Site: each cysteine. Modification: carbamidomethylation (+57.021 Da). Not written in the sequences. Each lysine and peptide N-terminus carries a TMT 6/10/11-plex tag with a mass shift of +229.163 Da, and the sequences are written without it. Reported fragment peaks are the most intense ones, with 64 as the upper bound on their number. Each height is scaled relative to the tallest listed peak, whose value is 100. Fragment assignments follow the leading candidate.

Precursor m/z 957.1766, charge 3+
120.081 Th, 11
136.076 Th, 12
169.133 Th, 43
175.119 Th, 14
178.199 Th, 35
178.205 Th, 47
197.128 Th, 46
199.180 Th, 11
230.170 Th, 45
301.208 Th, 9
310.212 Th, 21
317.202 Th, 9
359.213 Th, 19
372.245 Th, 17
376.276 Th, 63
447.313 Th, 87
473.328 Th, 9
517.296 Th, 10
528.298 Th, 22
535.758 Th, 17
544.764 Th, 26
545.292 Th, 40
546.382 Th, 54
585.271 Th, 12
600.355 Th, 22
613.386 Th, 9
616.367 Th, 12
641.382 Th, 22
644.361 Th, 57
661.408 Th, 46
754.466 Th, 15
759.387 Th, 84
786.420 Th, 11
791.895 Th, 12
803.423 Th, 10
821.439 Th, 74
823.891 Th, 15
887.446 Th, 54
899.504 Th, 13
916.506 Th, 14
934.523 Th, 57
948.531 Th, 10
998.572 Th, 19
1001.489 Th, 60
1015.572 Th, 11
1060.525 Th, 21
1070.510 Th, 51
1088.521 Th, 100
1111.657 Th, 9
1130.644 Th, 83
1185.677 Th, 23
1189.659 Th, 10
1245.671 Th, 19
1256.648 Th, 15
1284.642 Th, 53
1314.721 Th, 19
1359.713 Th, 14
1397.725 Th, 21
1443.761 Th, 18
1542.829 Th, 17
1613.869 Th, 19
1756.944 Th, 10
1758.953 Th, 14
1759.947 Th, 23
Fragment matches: {"169.133": "int(PV-CO)", "197.128": "int(PV)", "230.170": "tag ion", "310.212": "int(PVL)", "359.213": "b1", "376.276": "y1", "447.313": "y2", "517.296": "y7++", "545.292": "b2", "546.382": "y3", "585.271": "int(PVLCD)", "616.367": "a3", "644.361": "b3", "661.408": "y4", "759.387": "b4", "803.423": "y5-H2O", "821.439": "y5", "887.446": "b5", "916.506": "y6-H2O", "934.523": "y6", "1001.489": "b6", "1015.572": "y7-H2O", "1060.525": "a7", "1070.510": "b7-H2O", "1088.521": "b7", "1130.644": "y8", "1245.671": "y9", "1256.648": "a9", "1284.642": "b9", "1359.713": "y10", "1397.725": "b10"}
Rank 1: EWVDQNSPVLLNDPVLCDVAK
How sure: very strong
Could also be: none close
Modified residues: only the fixed ones; Chemical formula: C122[13C]8H207N29[15N]2O39S; Matched intensity: 70%; Backbone bonds with an ion: 19 of 20; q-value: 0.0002; Precursor neutral mass: 2868.508 Da

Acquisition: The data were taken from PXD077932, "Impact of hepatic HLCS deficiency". Source organism: Mus musculus. Liver lysed in 8 M urea/TEAB, digested with LysC and trypsin, TMT 10-plex labelled, basic pH reverse-phase fractionation into 24 fractions, each run 2 h on Easy nLC 1200 with Orbitrap Fusion Lumos, HCD MS2. Sample details: run type: fraction series; material: liver; genotype: Hlcs floxed; time: 24 h fasted; tmt mix: eGFP-injected control and iCre-injected Hlcs liver knockout; fraction: 2. Protein cleavage by trypsin. Mass spectrometer Orbitrap Fusion Lumos, fragmentation HCD.